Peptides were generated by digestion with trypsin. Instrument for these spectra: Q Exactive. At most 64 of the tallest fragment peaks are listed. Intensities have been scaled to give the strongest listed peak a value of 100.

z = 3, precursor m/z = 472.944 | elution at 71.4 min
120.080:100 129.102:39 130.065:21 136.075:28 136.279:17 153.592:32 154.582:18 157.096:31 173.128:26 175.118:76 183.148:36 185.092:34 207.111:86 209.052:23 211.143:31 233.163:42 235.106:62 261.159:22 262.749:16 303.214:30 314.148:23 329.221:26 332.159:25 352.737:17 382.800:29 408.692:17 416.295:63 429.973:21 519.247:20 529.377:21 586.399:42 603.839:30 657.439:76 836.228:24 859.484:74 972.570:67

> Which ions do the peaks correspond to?
175.118,y(1) +R
303.214,y(2) +K
416.295,y(3) +L
529.377,y(4) +I
586.399,y(5) +G
657.439,y(6) +A
329.221,y(6)++
859.484,y(8) +SD
972.570,y(9) +L
603.839,y(11)++ +SF
211.143,b(2) +LP
183.148,a(2)
157.096,int PS-CO
185.092,int PS
207.111,int SF-CO
233.163,int FL-CO
235.106,int SF
261.159,int FL
314.148,int PSF-H2O
332.159,int PSF
120.080,imm F

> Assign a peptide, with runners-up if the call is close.
1. LPSFLSDAGILKR [high, 99%]

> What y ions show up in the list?
y1, y2, y3, y4, y5, y6, y8, y9 and y11.

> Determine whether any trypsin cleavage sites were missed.
The missed-cleavage count is 1, with no cut after K12.